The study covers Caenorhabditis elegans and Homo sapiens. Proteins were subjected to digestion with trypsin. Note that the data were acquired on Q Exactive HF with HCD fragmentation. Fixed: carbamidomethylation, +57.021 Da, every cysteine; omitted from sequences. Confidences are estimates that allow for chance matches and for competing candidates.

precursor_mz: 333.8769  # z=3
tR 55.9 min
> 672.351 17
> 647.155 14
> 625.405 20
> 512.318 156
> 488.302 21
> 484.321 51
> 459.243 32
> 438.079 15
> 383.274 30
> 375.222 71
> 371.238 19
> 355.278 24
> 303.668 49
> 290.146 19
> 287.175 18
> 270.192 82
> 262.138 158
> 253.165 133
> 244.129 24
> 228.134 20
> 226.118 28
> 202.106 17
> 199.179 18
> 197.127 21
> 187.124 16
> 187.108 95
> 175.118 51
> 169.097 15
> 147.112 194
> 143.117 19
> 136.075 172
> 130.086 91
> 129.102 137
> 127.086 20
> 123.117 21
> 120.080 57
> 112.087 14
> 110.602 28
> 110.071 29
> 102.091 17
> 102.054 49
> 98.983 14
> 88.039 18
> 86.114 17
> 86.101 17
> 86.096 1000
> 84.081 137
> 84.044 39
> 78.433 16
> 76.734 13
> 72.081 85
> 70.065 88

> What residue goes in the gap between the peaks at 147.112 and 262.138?
The difference is 115.026, which corresponds to aspartate (D), residue mass 115.027.

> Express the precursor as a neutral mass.
A neutral mass of 998.609 Da follows from (m/z − 1.00728) × 3.

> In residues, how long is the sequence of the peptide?
Residues: 8.

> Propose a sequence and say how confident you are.
1) LRLEIIDK: 0.99

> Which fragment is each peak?
147.112 y1, 262.138 y2, 375.222 y3, 488.302 y4, 270.192 b2, 383.274 b3, 512.318 b4, 625.405 b5, 129.102 y1-H2O, 130.086 y1-NH3, 244.129 y2-H2O, 253.165 b2-NH3, 127.086 b2-NH3++, 355.278 a3, 484.321 a4, 84.044 imm E-H2O, 84.081 imm K-NH3, 86.096 imm L/I, 88.039 imm D, 102.054 imm E, 112.087 imm R-NH3

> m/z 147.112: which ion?
At m/z 147.112 the ion is y1, which denotes the last residue (K), charge 1+.